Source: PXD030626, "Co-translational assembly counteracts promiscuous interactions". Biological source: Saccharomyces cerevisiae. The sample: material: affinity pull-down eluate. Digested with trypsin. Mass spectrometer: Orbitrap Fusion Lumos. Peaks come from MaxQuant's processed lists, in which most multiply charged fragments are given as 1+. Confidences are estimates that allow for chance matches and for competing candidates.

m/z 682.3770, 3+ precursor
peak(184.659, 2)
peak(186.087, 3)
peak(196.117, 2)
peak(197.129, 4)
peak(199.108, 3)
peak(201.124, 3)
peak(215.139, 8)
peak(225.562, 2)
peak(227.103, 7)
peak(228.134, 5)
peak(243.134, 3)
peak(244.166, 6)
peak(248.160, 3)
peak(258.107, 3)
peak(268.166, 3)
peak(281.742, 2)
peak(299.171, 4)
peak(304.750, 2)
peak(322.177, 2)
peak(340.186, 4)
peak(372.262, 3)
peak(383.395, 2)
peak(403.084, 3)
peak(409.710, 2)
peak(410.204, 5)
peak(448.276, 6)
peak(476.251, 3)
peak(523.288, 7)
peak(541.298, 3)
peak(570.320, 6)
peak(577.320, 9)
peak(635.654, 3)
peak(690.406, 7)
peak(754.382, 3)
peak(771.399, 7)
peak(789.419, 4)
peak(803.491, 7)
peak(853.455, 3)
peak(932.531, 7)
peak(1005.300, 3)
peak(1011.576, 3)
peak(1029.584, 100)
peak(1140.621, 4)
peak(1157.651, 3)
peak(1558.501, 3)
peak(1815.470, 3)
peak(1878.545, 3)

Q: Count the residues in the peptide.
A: It has 18 residues.

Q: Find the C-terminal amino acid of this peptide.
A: The residue is lysine (K).

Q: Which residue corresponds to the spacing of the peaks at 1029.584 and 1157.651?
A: The peaks are 128.067 apart, matching glutamine (Q) with residue mass 128.059.

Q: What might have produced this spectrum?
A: ELANLFTVQPELLESLTK (99%)

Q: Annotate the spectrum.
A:
| m/z | ion |
|---|---|
| 1029.584 | y9 |
| 577.320 | y5 |
| 215.139 | a2 |
| 932.531 | y8 |
| 771.399 | b7-18 |
| 690.406 | y6 |
| 227.103 | internal-PE |
| 523.288 | b5-18 |
| 803.491 | y7 |
| 570.320 | y10-18^2 |
| 448.276 | y4 |
| 228.134 | internal-NL |
| 410.204 | b4-18 |
| 1140.621 | y10-17 |
| 340.186 | internal-PEL |
| 299.171 | internal-LAN |
| 789.419 | b7 |
| 1157.651 | y10 |
| 1011.576 | y9-18 |
| 243.134 | b2 |
| 199.108 | internal-PE-28 |
| 186.087 | internal-AN |
| 476.251 | internal-NLFT |
| 201.124 | internal-TV |
| 541.298 | b5 |
| 248.160 | y2 |
| 322.177 | internal-PEL-18 |

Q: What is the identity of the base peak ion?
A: m/z 1029.584, ion y9, the last 9 residues (PELLESLTK), charge 1+.

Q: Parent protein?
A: Exocyst complex component SEC10 (SEC10, Q06245), residues 818 to 835.